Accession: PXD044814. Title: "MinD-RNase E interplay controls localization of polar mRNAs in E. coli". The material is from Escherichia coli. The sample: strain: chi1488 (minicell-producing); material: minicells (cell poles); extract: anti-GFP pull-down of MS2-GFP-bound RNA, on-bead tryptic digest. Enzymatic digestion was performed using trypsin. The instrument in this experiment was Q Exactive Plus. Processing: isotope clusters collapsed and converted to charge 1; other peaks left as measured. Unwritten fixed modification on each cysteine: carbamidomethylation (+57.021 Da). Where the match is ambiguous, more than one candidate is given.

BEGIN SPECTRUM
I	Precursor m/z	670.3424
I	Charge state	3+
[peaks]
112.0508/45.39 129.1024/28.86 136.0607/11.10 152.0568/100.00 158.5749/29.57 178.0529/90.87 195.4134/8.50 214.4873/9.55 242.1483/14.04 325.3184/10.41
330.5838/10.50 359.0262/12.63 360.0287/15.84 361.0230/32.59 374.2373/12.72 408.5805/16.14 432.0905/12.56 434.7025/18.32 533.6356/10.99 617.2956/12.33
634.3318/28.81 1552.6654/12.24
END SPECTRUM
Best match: LQM(+15.99)QHVDPSQENIVVQK [possible, 60%]
Peak annotations: 129.1024 = y(1)-H2O; 242.1483 = b(2); 374.2373 = y(3); 434.7025 = b(7)++